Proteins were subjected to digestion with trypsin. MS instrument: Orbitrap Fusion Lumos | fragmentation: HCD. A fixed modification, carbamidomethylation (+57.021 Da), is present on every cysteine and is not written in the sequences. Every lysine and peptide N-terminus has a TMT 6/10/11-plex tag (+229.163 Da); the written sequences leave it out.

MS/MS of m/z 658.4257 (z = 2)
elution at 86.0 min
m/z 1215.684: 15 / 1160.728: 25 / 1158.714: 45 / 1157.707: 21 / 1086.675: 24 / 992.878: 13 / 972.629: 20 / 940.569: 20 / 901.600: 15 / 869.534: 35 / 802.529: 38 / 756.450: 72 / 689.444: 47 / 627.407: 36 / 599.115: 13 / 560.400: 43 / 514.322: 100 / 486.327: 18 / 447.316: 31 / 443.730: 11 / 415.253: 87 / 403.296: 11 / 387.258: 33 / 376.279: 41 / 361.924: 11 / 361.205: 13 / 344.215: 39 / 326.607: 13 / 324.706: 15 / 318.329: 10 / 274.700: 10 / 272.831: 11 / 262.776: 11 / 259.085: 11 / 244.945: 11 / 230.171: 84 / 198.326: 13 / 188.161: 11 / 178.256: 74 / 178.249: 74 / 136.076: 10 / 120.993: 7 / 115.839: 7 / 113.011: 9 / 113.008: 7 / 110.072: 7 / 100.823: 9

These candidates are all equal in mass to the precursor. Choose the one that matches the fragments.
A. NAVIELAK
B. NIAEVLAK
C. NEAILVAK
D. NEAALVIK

A, namely NAVIELAK. Tally of matched b and y ions: 14 for A, 8 for B, 6 for C and 4 for D.

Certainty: secure, 99%
Assignments: b(3) (514.322); b(2) (415.253); intact tag (230.171); b(5) (756.450); y(4) (689.444); y(3) (560.400); y(1) (376.279); b(1) (344.215); y(5) (802.529); b(4) (627.407); b(6) (869.534); a(2) (387.258); y(2) (447.316); b(7) (940.569); y(7) (972.629); a(3) (486.327); y(6) (901.600)